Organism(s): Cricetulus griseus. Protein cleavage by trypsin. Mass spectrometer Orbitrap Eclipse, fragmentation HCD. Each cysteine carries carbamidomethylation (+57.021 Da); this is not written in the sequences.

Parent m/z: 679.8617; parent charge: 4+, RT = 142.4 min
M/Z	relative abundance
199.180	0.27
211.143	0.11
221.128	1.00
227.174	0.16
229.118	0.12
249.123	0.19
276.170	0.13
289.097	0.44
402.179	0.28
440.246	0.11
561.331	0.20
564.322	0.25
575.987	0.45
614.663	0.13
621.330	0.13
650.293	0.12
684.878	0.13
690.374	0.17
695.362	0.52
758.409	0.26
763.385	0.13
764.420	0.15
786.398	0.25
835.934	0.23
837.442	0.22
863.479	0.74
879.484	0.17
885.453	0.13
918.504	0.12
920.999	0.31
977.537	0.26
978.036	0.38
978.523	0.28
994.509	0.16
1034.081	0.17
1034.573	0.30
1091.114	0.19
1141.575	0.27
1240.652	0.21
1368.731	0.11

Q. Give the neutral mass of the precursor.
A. The expression (m/z − 1.00728) × 4 evaluates to 2715.418 Da.

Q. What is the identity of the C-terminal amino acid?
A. Lysine, i.e. K.

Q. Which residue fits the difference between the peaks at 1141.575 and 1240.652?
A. Gap of 99.077 observed, consistent with residue mass 99.068 for valine (V).

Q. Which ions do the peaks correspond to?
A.
int LI-28: 199.180
int PI: 211.143
a2: 221.128
int LI: 227.174
int LD: 229.118
b2: 249.123
int FK: 276.170
int CQ: 289.097
int CQL: 402.179
y7(2+): 440.246
y4: 564.322
y14(3+): 575.987
b5: 650.293
y11(2+): 684.878
y5: 695.362
y12(2+): 758.409
b6: 763.385
y14(2+): 863.479
y7: 879.484
y15(2+): 920.999
y16(2+): 977.537
y16(2+) M+1: 978.036
y8: 994.509
y17(2+): 1034.081
y9: 1141.575
y10: 1240.652
y11: 1368.731

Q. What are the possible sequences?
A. TFCQLILDPIFKVFDAIMNFRK - very high, 99%

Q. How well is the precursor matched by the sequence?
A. The theoretical m/z is 679.8643, which gives an error of -3.8 ppm.

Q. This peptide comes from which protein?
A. Elongation factor 2 (I79_013848, G3HSL4), residues 302 to 323 (shared; other genes: 2).

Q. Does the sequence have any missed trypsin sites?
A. Missed after K12 and R21; count 2.

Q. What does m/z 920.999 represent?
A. m/z 920.999 = y15(2+); the last 15 residues (DPIFKVFDAIMNFRK), charge 2+.